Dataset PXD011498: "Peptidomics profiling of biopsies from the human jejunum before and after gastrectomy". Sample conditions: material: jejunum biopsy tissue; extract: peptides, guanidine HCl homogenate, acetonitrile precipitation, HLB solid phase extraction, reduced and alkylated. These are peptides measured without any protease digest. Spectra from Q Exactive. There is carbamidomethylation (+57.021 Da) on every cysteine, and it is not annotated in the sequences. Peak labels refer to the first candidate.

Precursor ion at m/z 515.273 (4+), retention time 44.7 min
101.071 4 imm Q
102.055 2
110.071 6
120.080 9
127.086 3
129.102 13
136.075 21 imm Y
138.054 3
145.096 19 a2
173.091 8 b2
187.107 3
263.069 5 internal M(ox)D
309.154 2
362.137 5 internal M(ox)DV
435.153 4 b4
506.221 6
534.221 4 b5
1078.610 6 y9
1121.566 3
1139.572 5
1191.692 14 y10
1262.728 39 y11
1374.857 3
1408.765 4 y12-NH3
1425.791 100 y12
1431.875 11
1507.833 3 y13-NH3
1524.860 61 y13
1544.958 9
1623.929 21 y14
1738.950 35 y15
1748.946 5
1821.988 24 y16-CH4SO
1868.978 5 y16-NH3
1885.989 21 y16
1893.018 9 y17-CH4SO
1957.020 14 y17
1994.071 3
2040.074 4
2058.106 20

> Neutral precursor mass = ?
2057.063 Da, i.e. (m/z − 1.00728) × 4.

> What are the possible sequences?
TAM(ox)DVVYALKRQGRTLYG
How sure: 0.90

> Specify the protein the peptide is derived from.
Histone H4 (H4C1, P62805), residues 83 to 100.

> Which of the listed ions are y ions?
y9, y10, y11, y12, y13, y14, y15, y16 and y17.

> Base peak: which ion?
m/z 1425.791 is y12: the last 12 residues (YALKRQGRTLYG), charge 1+.